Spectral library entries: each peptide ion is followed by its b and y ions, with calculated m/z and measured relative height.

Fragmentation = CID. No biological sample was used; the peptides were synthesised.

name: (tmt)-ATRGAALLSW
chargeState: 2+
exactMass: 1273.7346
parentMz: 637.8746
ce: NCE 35
peak_mz: [205.097, 292.129, 301.207, 343.711, 379.230, 402.255, 405.213, 435.772, 487.775, 492.314, 518.297, 535.830, 558.356, 589.334, 615.378, 686.415, 757.452, 870.536, 873.494, 974.542, 983.620, 1070.652]
h: [11.1, 33.3, 8.3, 4.2, 12.5, 1.4, 5.6, 44.4, 2.8, 86.1, 2.8, 100.0, 6.9, 2.8, 13.9, 8.3, 11.1, 33.3, 1.4, 12.5, 50.0, 19.4]
annotation: ["y1", "y2", "b1", "b5++", "b6++", "b2", "y3", "b7++", "y9++", "b8++", "y4", "b9++", "b3", "y5", "b4", "b5", "b6", "b7", "y8", "y9", "b8", "b9"]

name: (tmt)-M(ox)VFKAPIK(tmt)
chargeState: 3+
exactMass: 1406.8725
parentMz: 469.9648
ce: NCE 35
peak_mz: [245.184, 293.710, 329.228, 376.276, 377.206, 393.276, 411.741, 460.267, 476.274, 489.360, 516.809, 586.413, 623.342, 657.450, 751.437, 785.545, 822.474]
h: [2.0, 97.0, 50.0, 76.0, 18.0, 2.0, 76.0, 35.0, 2.0, 31.0, 8.0, 100.0, 41.0, 25.0, 39.0, 1.0, 24.0]
annotation: ["y2++", "y3++", "y4++", "y1", "b1", "y5++", "b5++", "b6++", "b2", "y2", "b7++", "y3", "b3", "y4", "b4", "y5", "b5"]

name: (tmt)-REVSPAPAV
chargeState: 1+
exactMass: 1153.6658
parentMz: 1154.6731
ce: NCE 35
peak_mz: [386.271, 454.266, 515.314, 614.382, 640.366, 701.414, 769.409, 798.467, 869.504, 966.557, 1037.594]
h: [19.0, 5.0, 30.0, 15.0, 1.0, 21.0, 7.0, 14.0, 60.0, 24.0, 100.0]
annotation: ["b1", "y5", "b2", "b3", "y7", "b4", "y8", "b5", "b6", "b7", "b8"]

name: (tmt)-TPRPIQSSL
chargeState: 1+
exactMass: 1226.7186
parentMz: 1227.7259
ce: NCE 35
peak_mz: [434.225, 547.309, 584.372, 644.361, 681.424, 794.509, 800.462, 897.515, 922.567, 1009.599, 1096.631]
h: [1.0, 3.0, 39.0, 24.0, 1.0, 11.0, 4.0, 100.0, 15.0, 23.0, 61.0]
annotation: ["y4", "y5", "b3", "y6", "b4", "b5", "y7", "y8", "b6", "b7", "b8"]

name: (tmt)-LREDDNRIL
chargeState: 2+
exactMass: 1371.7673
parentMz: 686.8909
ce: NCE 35
peak_mz: [343.254, 401.287, 429.730, 499.355, 515.330, 564.802, 621.344, 628.398, 630.357, 743.425, 745.384, 858.452, 874.427, 972.495]
h: [1.0, 1.0, 3.0, 5.0, 100.0, 33.0, 10.0, 4.0, 50.0, 30.0, 4.0, 92.0, 3.0, 1.0]
annotation: ["b1", "y3", "b5++", "b2", "y4", "b7++", "b8++", "b3", "y5", "b4", "y6", "b5", "y7", "b6"]

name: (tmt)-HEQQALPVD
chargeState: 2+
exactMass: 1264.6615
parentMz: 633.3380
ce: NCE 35
peak_mz: [233.113, 330.166, 376.698, 412.217, 443.250, 468.759, 517.285, 566.819, 624.330, 752.389, 823.426, 936.510]
h: [1.0, 46.0, 2.0, 12.0, 4.0, 19.0, 13.0, 17.0, 5.0, 2.0, 6.0, 100.0]
annotation: ["y2", "y3", "b4++", "b5++", "y4", "b6++", "b7++", "b8++", "b3", "b4", "b5", "b6"]

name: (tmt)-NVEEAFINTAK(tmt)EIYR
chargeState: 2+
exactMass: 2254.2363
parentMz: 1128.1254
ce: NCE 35
peak_mz: [338.182, 344.213, 443.282, 451.266, 555.329, 572.324, 580.309, 612.351, 668.893, 701.367, 742.427, 772.404, 777.946, 838.475, 842.467, 902.996, 906.988, 919.472, 937.567, 956.523, 959.538, 1008.604, 1032.556, 1041.070, 1109.652, 1146.599, 1223.695, 1247.647, 1318.684, 1336.779, 1483.847, 1554.884, 1675.942, 1683.927, 1804.984, 1812.969, 1912.038, 1918.069]
h: [3.2, 25.8, 27.4, 17.7, 12.9, 59.7, 12.9, 1.6, 6.5, 100.0, 9.7, 90.3, 30.6, 11.3, 43.6, 38.7, 4.8, 87.1, 24.2, 19.4, 40.3, 32.3, 82.3, 40.3, 82.3, 24.2, 88.7, 11.3, 8.1, 61.3, 56.4, 66.1, 8.1, 33.9, 12.9, 25.8, 11.3, 6.5]
annotation: ["y2", "b1", "b2", "y3", "y7++", "b3", "y4", "y8++", "y9++", "b4", "y10++", "b5", "y11++", "b11++", "y12++", "b12++", "y13++", "b6", "y5", "y14++", "b13++", "y6", "b7", "b14++", "y7", "b8", "y8", "b9", "b10", "y9", "y10", "y11", "b11", "y12", "b12", "y13", "y14", "b13"]

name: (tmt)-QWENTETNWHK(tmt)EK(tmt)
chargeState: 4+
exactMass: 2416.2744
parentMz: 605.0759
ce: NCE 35
peak_mz: [288.197, 333.883, 358.229, 376.276, 395.910, 431.792, 433.924, 467.607, 500.321, 505.318, 510.621, 544.308, 582.318, 593.361, 625.332, 638.328, 650.382, 673.351, 681.343, 687.358, 700.906, 765.427, 778.360, 787.394, 815.951, 862.576, 872.973, 888.441, 999.635, 1017.484, 1030.534, 1118.532, 1232.574, 1418.654]
h: [1.0, 12.0, 8.0, 17.0, 10.0, 48.0, 6.0, 25.0, 100.0, 23.0, 5.0, 23.0, 17.0, 49.0, 3.0, 9.0, 42.0, 22.0, 8.0, 9.0, 64.0, 20.0, 6.0, 14.0, 8.0, 1.0, 11.0, 7.0, 3.0, 14.0, 1.0, 2.0, 7.0, 2.0]
annotation: ["y3+++", "y4+++", "b1", "y1", "y5+++", "y3++", "y6+++", "y7+++", "y4++", "y2", "y8+++", "b2", "y10+++", "y5++", "y11+++", "b11+++", "y6++", "b3", "b12+++", "y12+++", "y7++", "y8++", "b10++", "b4", "y9++", "y3", "y10++", "b5", "y4", "b6", "y12++", "b7", "b8", "b9"]

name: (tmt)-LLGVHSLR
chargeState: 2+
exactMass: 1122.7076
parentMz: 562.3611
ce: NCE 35
peak_mz: [175.119, 256.651, 288.203, 334.696, 343.254, 375.235, 391.238, 418.763, 456.338, 475.305, 512.294, 513.360, 611.362, 612.428, 668.384, 749.487, 781.468, 836.519, 949.603]
h: [28.0, 2.0, 7.0, 1.0, 61.0, 41.0, 3.0, 41.0, 34.0, 22.0, 100.0, 53.0, 11.0, 58.0, 61.0, 35.0, 92.0, 23.0, 36.0]
annotation: ["y1", "y4++", "y2", "y6++", "b1", "y3", "y7++", "b6++", "b2", "b7++", "y4", "b3", "y5", "b4", "y6", "b5", "y7", "b6", "b7"]

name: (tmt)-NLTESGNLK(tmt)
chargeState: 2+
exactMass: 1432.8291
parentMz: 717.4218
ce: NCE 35
peak_mz: [344.213, 374.232, 376.276, 457.297, 489.360, 545.819, 558.345, 603.403, 660.424, 687.387, 747.456, 774.419, 831.441, 876.499, 945.484, 977.547, 1058.568, 1090.631]
h: [79.0, 3.0, 71.0, 33.0, 23.0, 3.0, 27.0, 27.0, 42.0, 90.0, 72.0, 19.0, 15.0, 43.0, 29.0, 69.0, 25.0, 100.0]
annotation: ["b1", "y5++", "y1", "b2", "y2", "y8++", "b3", "y3", "y4", "b4", "y5", "b5", "b6", "y6", "b7", "y7", "b8", "y8"]

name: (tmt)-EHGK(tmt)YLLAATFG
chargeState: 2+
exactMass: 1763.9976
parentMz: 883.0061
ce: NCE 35
peak_mz: [359.213, 395.193, 496.272, 553.293, 579.314, 593.853, 606.863, 635.374, 650.395, 685.913, 692.398, 703.903, 721.432, 771.956, 845.490, 855.461, 910.551, 1073.614, 1186.698, 1212.719, 1269.740, 1299.782, 1370.820, 1406.799, 1441.857]
h: [4.0, 1.0, 5.0, 2.0, 7.0, 12.0, 1.0, 2.0, 60.0, 98.0, 2.0, 3.0, 100.0, 60.0, 21.0, 13.0, 2.0, 2.0, 3.0, 1.0, 3.0, 3.0, 2.0, 3.0, 1.0]
annotation: ["b1", "y4", "b2", "b3", "y6", "b6++", "y9++", "y10++", "b7++", "b8++", "y7", "y11++", "b9++", "b10++", "b11++", "y8", "b4", "b5", "b6", "y9", "y10", "b7", "b8", "y11", "b9"]

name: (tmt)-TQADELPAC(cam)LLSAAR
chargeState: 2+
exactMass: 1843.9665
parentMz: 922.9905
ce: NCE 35
peak_mz: [317.193, 331.218, 404.225, 431.234, 459.276, 517.309, 530.314, 536.303, 600.824, 630.393, 645.341, 658.337, 693.856, 757.885, 774.383, 790.424, 861.461, 887.467, 958.514, 984.520, 1055.557, 1071.598, 1200.641, 1215.588, 1315.667, 1328.672, 1386.705, 1441.756, 1514.763, 1528.788, 1599.825, 1670.862]
h: [2.0, 13.0, 6.0, 4.0, 16.0, 4.0, 15.0, 1.0, 3.0, 12.0, 100.0, 2.0, 6.0, 13.0, 65.0, 11.0, 8.0, 88.0, 96.0, 4.0, 14.0, 42.0, 93.0, 7.0, 20.0, 8.0, 24.0, 8.0, 29.0, 4.0, 4.0, 13.0]
annotation: ["y3", "b1", "y4", "y8++", "b2", "y5", "b3", "y10++", "y11++", "y6", "b4", "y12++", "y13++", "y14++", "b5", "y7", "y8", "b6", "y9", "b7", "b8", "y10", "y11", "b9", "y12", "b10", "y13", "b11", "y14", "b12", "b13", "b14"]

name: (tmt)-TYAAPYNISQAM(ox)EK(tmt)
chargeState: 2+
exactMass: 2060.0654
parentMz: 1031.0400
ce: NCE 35
peak_mz: [331.218, 376.276, 494.281, 505.318, 565.318, 636.355, 652.354, 713.366, 723.391, 733.408, 748.884, 851.449, 865.935, 896.472, 938.481, 1010.514, 1051.566, 1123.599, 1165.608, 1210.631, 1328.672, 1338.689, 1409.726, 1425.724, 1496.762, 1556.762, 1567.799, 1685.804, 1730.862]
h: [12.6, 37.9, 27.6, 11.5, 66.7, 100.0, 6.9, 3.4, 10.3, 2.3, 3.4, 5.7, 1.1, 13.8, 27.6, 14.9, 5.7, 26.4, 12.6, 9.2, 2.3, 10.3, 10.3, 75.9, 21.8, 1.1, 8.0, 10.3, 4.6]
annotation: ["b1", "y1", "b2", "y2", "b3", "b4", "y3", "y10++", "y4", "b5", "y11++", "y5", "y13++", "b6", "y6", "b7", "y7", "b8", "y8", "b9", "y9", "b10", "b11", "y10", "y11", "b12", "y12", "b13", "y13"]